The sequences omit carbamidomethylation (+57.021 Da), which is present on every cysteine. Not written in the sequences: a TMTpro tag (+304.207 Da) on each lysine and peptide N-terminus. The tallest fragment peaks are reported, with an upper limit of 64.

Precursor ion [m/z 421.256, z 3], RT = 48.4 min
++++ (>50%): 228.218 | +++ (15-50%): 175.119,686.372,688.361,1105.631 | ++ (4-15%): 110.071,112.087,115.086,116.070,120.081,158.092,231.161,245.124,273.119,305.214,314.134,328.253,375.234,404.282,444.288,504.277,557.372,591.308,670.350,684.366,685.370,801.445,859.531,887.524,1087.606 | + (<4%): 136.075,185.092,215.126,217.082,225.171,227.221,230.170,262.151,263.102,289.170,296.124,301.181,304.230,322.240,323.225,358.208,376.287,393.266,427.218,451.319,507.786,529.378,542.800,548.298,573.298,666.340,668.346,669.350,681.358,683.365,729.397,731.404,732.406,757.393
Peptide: RLPSELSR (secure)
PTMs: only the fixed ones; Calculated monoisotopic mass: 1260.7475 Da; Explained intensity: 38%; Bonds covered: 7 of 7; Protein match: Cytokine receptor-like factor 1 (Crlf1, Q9JM58); Location: 85-92; Protein's organism: Mus musculus; Observed mass: 1260.746 Da
Ion assignments:
Imm-R-NH3: 112.087
y1-NH3+: 158.092
y1+: 175.119
b1++: 231.161
y2-NH3+: 245.124
y2+: 262.151
int(PSE-H2O): 296.124
whole tag: 305.214
int(PSE): 314.134
y3-NH3+: 358.208
y3+: 375.234
int(LPSE): 427.218
y4+: 504.277
b2-NH3+: 557.372
y5-H2O+: 573.298
y5+: 591.308
y6-H2O+: 670.350
y6+: 688.361
y7+: 801.445
a5+: 859.531
b5+: 887.524

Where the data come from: Source organism: Mus musculus. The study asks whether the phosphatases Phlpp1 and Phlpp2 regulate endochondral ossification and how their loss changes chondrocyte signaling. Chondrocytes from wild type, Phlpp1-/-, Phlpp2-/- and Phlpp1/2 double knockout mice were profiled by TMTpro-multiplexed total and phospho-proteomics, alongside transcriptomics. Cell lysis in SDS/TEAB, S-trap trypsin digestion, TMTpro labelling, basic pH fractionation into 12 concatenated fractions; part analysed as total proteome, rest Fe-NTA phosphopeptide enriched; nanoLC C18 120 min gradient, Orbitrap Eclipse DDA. The peptides result from digestion with trypsin.